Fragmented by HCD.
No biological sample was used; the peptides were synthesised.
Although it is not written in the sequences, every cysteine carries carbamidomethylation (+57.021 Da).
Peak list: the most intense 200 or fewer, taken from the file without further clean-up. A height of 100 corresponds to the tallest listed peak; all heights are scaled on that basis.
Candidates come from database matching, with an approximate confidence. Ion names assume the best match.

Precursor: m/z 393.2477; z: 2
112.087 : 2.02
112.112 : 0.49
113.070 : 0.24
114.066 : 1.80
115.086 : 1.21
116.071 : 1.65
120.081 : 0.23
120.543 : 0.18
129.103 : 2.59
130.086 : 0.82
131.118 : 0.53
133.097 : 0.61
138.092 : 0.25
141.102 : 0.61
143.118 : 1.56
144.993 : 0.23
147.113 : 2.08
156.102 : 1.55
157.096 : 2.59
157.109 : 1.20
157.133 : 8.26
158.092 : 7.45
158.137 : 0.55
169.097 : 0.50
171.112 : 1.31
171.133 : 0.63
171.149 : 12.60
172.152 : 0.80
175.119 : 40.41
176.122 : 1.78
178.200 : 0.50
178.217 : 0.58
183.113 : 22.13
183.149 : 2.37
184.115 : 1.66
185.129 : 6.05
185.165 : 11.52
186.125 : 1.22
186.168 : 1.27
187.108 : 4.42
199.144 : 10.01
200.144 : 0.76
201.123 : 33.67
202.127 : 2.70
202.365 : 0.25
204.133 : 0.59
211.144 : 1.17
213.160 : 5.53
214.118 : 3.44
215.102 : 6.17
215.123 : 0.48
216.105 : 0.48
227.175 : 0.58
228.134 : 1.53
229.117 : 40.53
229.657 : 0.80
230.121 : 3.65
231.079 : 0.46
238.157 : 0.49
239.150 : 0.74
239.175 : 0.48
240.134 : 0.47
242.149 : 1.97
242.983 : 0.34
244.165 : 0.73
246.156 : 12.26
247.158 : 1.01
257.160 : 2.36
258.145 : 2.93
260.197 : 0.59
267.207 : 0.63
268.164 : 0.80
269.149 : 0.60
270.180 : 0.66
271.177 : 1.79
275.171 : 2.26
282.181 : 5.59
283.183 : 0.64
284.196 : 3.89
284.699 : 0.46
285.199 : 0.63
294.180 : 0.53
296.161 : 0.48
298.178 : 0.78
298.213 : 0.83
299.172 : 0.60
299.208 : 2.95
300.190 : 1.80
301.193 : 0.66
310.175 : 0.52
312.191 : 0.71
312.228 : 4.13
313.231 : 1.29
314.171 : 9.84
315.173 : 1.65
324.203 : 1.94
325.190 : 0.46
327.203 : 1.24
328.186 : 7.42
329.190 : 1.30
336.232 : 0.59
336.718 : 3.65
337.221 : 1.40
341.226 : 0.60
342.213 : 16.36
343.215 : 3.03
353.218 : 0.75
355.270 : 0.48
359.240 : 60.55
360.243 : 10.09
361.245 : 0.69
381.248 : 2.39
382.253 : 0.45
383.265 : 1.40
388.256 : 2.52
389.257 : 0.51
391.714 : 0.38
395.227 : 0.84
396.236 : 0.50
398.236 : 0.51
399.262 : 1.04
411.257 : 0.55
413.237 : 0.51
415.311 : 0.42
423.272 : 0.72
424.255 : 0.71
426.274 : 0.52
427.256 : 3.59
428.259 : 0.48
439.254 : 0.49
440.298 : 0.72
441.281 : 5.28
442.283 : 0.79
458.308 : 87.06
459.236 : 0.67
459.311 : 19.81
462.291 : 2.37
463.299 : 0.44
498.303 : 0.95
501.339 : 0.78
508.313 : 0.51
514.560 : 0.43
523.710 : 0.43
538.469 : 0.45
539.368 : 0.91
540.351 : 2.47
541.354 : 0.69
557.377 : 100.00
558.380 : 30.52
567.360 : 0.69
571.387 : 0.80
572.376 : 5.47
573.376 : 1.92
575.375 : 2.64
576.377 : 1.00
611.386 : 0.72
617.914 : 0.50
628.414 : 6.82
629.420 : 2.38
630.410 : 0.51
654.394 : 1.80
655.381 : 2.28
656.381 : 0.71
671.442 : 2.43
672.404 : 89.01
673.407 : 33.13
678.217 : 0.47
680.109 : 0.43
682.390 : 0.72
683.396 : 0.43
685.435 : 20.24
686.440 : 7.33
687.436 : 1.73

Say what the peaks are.
112.087 = imm(R-NH3), 157.109 = y1-H2O, 157.133 = int(LA-CO), 158.092 = y1-NH3, 158.137 = int(LA-CO) 13C, 171.149 = int(VV-CO), 172.152 = int(VV-CO) 13C, 175.119 = y1, 176.122 = y1 13C, 185.129 = int(LA), 185.165 = int(VL-CO), 186.168 = int(VL-CO) 13C, 187.108 = int(DV-CO), 199.144 = int(VV), 201.123 = a2, 202.127 = a2 13C, 213.160 = int(VL), 215.102 = int(DV), 216.105 = int(DV) 13C, 229.117 = b2, 229.657 = y4 2+, 230.121 = b2 13C, 246.156 = y2, 247.158 = y2 13C, 284.196 = int(VLA), 285.199 = int(VLA) 13C, 300.190 = a3, 301.193 = a3 13C, 310.175 = b3-H2O, 312.228 = int(VVL), 313.231 = int(VVL) 13C, 314.171 = int(DVV), 315.173 = int(DVV) 13C, 328.186 = b3, 329.190 = b3 13C, 341.226 = y3-H2O, 342.213 = y3-NH3, 343.215 = y3-NH3 13C, 359.240 = y3, 360.243 = y3 13C, 361.245 = y3 13C2, 383.265 = int(VVLA), 399.262 = a4, 427.256 = b4, 428.259 = b4 13C, 440.298 = y4-H2O, 441.281 = y4-NH3, 442.283 = y4-NH3 13C, 458.308 = y4, 459.311 = y4 13C, 540.351 = y5-NH3, 541.354 = y5-NH3 13C, 557.377 = y5, 558.380 = y5 13C, 654.394 = y6-H2O, 655.381 = y6-NH3, 656.381 = y6-NH3 13C, 672.404 = y6, 673.407 = y6 13C

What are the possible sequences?
  LDVVLAR: high, 99%

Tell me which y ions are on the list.
y1, y2, y3, y4, y5 and y6.

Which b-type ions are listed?
b2, b3 and b4.

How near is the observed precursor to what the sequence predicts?
The m/z calculates to 393.2476, so the error is +0.2 ppm.

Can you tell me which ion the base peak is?
The ion y5 gives the peak at m/z 557.377; it corresponds to the last 5 residues (VVLAR), charge 1+.